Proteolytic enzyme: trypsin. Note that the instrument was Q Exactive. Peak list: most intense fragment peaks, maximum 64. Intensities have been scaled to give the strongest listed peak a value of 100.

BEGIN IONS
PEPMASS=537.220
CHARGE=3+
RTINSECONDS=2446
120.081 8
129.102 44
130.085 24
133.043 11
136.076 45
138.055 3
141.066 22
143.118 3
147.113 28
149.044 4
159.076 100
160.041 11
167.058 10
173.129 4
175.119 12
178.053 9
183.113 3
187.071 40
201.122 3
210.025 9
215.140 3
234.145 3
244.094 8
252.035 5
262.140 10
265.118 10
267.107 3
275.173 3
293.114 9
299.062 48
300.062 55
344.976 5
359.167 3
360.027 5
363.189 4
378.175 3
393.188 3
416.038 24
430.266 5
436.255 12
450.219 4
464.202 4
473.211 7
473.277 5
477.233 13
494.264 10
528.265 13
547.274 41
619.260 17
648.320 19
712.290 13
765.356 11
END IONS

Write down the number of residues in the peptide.
14 residues in total.

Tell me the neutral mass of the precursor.
Using (m/z − 1.00728) × 3, the mass is 1608.638 Da.

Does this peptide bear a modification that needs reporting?
Yes, the following: carbamidomethylation on C7.

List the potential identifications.
DAGEYEC[Carbamidomethyl]HTPSTDK - 99%

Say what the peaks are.
y1 147.113, y2 262.140, y3 363.189, y4 450.219, y5 547.274, y6 648.320, y7++ 393.188, y8++ 473.211, y10++ 619.260, y12++ 712.290, b2 187.071, b3 244.094, y1-H2O 129.102, y1-NH3 130.085, y8-H2O++ 464.202, a2 159.076, int. EY-CO 265.118, int. EY 293.114, Imm-C(cam) 133.043, Imm-Y 136.076

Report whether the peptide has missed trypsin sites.
None.

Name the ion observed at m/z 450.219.
What appears at m/z 450.219 is y4, namely the last 4 residues (STDK), charge 1+.